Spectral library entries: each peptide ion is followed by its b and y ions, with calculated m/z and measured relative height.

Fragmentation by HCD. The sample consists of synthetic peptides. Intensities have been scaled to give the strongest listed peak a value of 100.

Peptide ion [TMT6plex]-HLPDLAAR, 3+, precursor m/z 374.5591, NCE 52
175.119: 100 = y1
184.118: 13 = b1++
246.156: 15 = y2
317.193: 16 = y3
367.229: 70 = b1
430.277: 21 = y4
480.313: 3 = b2
545.304: 7 = y5

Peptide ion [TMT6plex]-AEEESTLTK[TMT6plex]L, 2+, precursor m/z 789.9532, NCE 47
301.207: 100 = b1
430.250: 89 = b2
489.360: 27 = y2
559.292: 58 = b3
590.407: 27 = y3
688.335: 50 = b4
703.492: 9 = y4
775.367: 38 = b5
804.539: 4 = y5
876.415: 26 = b6
891.571: 4 = y6
989.499: 8 = b7
1020.614: 1 = y7
1090.547: 3 = b8
1149.656: 1 = y8

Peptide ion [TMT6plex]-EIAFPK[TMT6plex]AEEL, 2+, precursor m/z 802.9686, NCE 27
359.213: 46 = b1
472.297: 40 = b2
543.334: 37 = b3
572.860: 22 = b6++
608.379: 18 = b7++
672.900: 65 = b8++
690.402: 53 = b4
737.421: 100 = b9++
915.535: 69 = y6
1062.603: 19 = y7
1133.640: 28 = y8
1246.724: 14 = y9

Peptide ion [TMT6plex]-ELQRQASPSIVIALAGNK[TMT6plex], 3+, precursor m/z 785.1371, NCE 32
376.276: 10 = y1
490.319: 13 = y2
521.796: 3 = b7++
547.340: 65 = y3
613.838: 13 = b9++
618.377: 58 = y4
670.380: 39 = b10++
719.914: 90 = b11++
731.461: 32 = y5
776.456: 74 = b12++
802.498: 35 = y6
811.975: 100 = b13++
868.517: 35 = b14++
904.036: 26 = b15++
915.582: 16 = y7
932.546: 6 = b16++
1014.651: 3 = y8

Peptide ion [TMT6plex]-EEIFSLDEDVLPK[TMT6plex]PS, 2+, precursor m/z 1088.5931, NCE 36
203.103: 4 = y2
359.213: 17 = b1
488.255: 47 = b2
560.361: 6 = y3
601.339: 35 = b3
657.413: 100 = y4
748.408: 29 = b4
770.497: 19 = y5
835.440: 21 = b5
869.566: 6 = y6
948.524: 8 = b6
984.593: 2 = y7
987.545: 21 = b13++
1063.551: 21 = b7
1113.635: 4 = y8
1192.594: 5 = b8
1228.662: 3 = y9
1307.620: 28 = b9
1406.689: 13 = b10
1519.773: 10 = b11

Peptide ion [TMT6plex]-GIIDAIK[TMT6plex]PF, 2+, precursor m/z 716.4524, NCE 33
263.139: 6 = y2
287.192: 5 = b1
400.276: 14 = b2
513.360: 8 = b3
585.387: 100 = b7++
620.397: 11 = y3
628.387: 33 = b4
633.913: 4 = b8++
699.424: 11 = b5
733.481: 5 = y4
804.518: 22 = y5
812.508: 11 = b6
919.545: 8 = y6
1032.629: 7 = y7
1145.713: 1 = y8
1169.766: 2 = b7

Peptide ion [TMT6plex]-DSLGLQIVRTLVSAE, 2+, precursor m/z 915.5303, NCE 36
148.060: 15 = y1
219.098: 12 = y2
306.130: 9 = y3
345.197: 100 = b1
405.198: 4 = y4
432.229: 54 = b2
545.313: 38 = b3
602.335: 36 = b4
606.369: 30 = b9++
656.893: 19 = b10++
713.435: 57 = b11++
715.419: 30 = b5
762.969: 65 = b12++
775.431: 13 = y7
806.485: 52 = b13++
842.004: 30 = b14++
843.477: 50 = b6
874.499: 16 = y8
956.561: 29 = b7
987.583: 13 = y9
1055.630: 12 = b8
1115.642: 13 = y10
1211.731: 1 = b9
1228.726: 6 = y11
1285.747: 25 = y12
1398.832: 7 = y13
1425.863: 1 = b11
1485.864: 19 = y14